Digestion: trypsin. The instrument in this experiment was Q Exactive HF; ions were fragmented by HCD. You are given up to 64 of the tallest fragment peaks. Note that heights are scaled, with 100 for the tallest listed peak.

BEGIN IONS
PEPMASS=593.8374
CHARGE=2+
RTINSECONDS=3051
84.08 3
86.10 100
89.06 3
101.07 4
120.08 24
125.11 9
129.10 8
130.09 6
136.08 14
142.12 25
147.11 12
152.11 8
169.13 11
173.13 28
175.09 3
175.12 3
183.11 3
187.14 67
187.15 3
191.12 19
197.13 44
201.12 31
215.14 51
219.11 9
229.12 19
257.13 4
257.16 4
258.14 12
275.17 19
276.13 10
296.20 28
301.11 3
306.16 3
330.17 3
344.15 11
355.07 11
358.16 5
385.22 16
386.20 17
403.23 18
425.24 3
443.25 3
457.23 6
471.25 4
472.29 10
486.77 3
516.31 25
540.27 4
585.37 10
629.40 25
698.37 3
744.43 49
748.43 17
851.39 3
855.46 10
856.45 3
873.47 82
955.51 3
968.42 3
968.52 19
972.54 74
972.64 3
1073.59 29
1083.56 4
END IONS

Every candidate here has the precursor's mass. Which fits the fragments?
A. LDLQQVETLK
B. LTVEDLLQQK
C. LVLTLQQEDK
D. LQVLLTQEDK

Answer: B, LTVEDLLQQK. Totals of matched b and y ions: 3 for A, 12 for B, 2 for C and 2 for D.

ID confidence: very strong
Peaks accounted for: K-NH3 immonium 84.08, L/I immonium 86.10, Q immonium 101.07, y1-H2O+ 129.10, y1-NH3+ 130.09, y1+ 147.11, int. TV-CO 173.13, int. TV-H2O 183.11, a2+ 187.14, b2-H2O+ 197.13, int. TV 201.12, b2+ 215.14, int. VE 229.12, int. QQ 257.13, y2-H2O+ 257.16, y2-NH3+ 258.14, y2+ 275.17, b3-H2O+ 296.20, int. TVE 330.17, int. VED 344.15, int. EDL 358.16, y3-H2O+ 385.22, y3-NH3+ 386.20, y3+ 403.23, b4-H2O+ 425.24, b4+ 443.25, int. VEDL 457.23, int. EDLL 471.25, y8++ 486.77, y4+ 516.31, b5-H2O+ 540.27, y5+ 629.40, y6+ 744.43, y7-H2O+ 855.46, y7-NH3+ 856.45, y7+ 873.47, y8-NH3+ 955.51, y8+ 972.54, y9+ 1073.59